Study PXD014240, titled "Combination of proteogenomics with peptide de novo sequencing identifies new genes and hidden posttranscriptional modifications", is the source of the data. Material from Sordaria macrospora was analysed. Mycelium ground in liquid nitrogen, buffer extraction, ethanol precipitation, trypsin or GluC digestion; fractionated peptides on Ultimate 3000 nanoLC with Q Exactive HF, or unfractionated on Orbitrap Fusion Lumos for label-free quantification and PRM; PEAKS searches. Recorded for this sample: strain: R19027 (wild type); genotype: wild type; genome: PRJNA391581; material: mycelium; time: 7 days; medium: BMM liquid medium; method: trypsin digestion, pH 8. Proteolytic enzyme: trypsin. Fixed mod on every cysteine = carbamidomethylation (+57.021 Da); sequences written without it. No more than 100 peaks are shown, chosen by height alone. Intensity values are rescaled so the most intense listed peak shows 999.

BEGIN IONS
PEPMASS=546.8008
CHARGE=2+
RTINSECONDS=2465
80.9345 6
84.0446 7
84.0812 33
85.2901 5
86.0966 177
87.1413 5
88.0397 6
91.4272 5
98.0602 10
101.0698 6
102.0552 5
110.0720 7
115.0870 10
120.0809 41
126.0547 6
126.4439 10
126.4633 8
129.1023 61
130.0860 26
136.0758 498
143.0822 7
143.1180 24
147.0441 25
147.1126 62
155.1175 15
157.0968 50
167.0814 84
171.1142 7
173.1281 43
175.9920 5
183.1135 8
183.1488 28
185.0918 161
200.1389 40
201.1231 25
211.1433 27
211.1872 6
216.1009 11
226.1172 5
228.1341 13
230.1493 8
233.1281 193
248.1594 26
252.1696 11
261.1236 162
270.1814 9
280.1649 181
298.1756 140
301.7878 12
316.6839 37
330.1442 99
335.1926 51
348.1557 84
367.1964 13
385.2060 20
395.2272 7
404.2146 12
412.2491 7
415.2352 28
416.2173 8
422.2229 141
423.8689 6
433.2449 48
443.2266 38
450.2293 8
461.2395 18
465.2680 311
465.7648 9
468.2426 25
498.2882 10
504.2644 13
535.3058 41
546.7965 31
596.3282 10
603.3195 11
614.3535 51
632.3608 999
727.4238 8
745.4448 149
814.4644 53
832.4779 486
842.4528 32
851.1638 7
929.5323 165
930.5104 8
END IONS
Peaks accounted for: 147.11 is y1 +K | 248.16 is y2 +T | 335.19 is y3 +S | 422.22 is y4 +S | 535.31 is y5 +I | 632.36 is y6 +P | 316.68 is y6(2+) | 745.44 is y7 +L | 832.48 is y8 +S | 929.53 is y9 +P | 465.27 is y9(2+) | 261.12 is b2 +YP | 348.16 is b3 +S | 461.24 is b4 +L | 129.10 is y1-18 | 130.09 is y1-17 | 230.15 is y2-18 | 404.21 is y4-18 | 614.35 is y6-18 | 814.46 is y8-18 | 330.14 is b3-18 | 443.23 is b4-18 | 233.13 is a2 | 433.24 is a4 | 546.80 is prec(2+) | 157.10 is internal-PS-28 | 167.08 is internal-PS-18 | 173.13 is internal-SL-28 | 183.11 is internal-SL-18 | 183.15 is internal-LP-28 | 185.09 is internal-PS | 201.12 is internal-SL | 211.14 is internal-LP | 280.16 is internal-PSL-18 | 298.18 is internal-PSL | 385.21 is internal-PISS | 395.23 is internal-PSLP | 84.08 is imm K-17 | 86.10 is imm L/I | 136.08 is imm Y
First choice: YPSLPISSTK
Confidence in the match: 0.99
Mods: none
Elemental formula: C50H81N11O16
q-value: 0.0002
Source protein: CSN8/PSMD8/EIF3K domain-containing protein (SMACR_03534, A0A8S9A2V4)
Species: Sordaria macrospora
Cleavage: one end was not made by the enzyme
Order not fixed by the main ion series: none